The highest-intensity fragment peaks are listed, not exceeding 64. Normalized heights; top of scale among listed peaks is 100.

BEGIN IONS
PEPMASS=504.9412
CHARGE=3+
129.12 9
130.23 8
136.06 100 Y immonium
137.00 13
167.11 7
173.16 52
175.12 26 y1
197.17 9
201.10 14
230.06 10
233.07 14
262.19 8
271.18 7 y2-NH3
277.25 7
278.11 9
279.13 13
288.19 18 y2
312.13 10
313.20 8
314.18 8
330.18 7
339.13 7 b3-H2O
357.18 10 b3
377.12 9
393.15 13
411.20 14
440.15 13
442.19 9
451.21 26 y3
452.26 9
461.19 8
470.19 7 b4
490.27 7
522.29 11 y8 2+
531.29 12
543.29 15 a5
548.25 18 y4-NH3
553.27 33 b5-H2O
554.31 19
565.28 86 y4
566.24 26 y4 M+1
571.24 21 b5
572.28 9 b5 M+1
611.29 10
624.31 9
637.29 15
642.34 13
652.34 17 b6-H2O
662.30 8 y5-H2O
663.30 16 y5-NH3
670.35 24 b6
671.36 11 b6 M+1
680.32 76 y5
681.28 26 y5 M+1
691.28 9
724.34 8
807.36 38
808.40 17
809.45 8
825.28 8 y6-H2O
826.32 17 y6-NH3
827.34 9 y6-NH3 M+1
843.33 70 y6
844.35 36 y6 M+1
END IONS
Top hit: KIDLTVYDNYIR (firm, 99%)
Chemical formula: C69H109N17O21
Explained intensity: 62%
Organism: Trichodesmium erythraeum
Residues the ladder does not order: K1-D3

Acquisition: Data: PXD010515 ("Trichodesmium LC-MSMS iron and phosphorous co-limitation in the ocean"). Taxonomy: Trichodesmium erythraeum IMS101. Recorded for this sample: strain: IMS101. The peptides come from proteins digested with trypsin. Data acquired on Orbitrap Fusion. Fragments were measured at unit resolution, so match them within 0.5 m/z.